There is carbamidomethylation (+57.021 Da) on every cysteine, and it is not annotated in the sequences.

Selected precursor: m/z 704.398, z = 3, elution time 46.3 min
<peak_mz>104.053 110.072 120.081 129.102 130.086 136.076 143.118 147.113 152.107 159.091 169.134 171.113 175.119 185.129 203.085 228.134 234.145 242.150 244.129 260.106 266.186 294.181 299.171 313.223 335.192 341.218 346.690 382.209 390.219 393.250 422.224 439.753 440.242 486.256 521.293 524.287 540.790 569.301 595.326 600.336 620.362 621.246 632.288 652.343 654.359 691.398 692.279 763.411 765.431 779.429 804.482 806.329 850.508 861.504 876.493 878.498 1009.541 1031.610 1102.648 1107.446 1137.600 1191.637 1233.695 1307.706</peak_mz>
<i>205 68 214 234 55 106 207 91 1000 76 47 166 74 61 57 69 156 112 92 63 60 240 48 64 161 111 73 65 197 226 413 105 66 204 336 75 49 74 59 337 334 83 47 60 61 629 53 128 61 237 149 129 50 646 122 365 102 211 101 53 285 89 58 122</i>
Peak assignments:
147.113 → y(1)
234.145 → y(2)
335.192 → y(3)
422.224 → y(4)
521.293 → y(5)
620.362 → y(6)
691.398 → y(7)
804.482 → y(8)
861.504 → y(9)
1031.610 → y(11)
1102.648 → y(12)
1233.695 → y(13)
244.129 → b(2)
486.256 → b(4)
779.429 → b(6)
390.219 → b(6)++
878.498 → b(7)
439.753 → b(7)++
1009.541 → b(8)
540.790 → b(9)++
1137.600 → b(10)
569.301 → b(10)++
1307.706 → b(12)
654.359 → b(12)++
129.102 → y(1)-H2O
130.086 → y(1)-NH3
850.508 → a(7)
143.118 → int GL-CO
171.113 → int GL
185.129 → int IA
203.085 → int MA
228.134 → int GLG
242.150 → int AGL
260.106 → int MAG
266.186 → int PK(+68.03)-CO
294.181 → int PK(+68.03)
299.171 → int AGLG
341.218 → int GLGI
393.250 → int PK(+68.03)V
524.287 → int PK(+68.03)VM
595.326 → int PK(+68.03)VMA
104.053 → immonium M
Likeliest peptide: KDELPK(+68.03)VMAGLGIAVVSTSK
Confidence: 99%
Elemental formula: C94H163N23O29S
Calculated monoisotopic mass: 2110.1708 Da
Intensity explained: 71%
Backbone bonds with an ion: 16 of 19
From protein: Small ribosomal subunit protein uS8 (rpsH, P0A7W9)
Location: 89-108
Protein's organism: Escherichia coli
Residues whose order the peaks leave open: K1-D2, E3-L4, P5-K6

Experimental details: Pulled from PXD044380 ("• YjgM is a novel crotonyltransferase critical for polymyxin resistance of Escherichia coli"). Sample organism: Escherichia coli. The sample: material: whole-cell protein; genotype: wild type; extract: crotonyl-lysine peptide enrichment. Digestion: trypsin. Instrument: Q Exactive (fragmentation by HCD).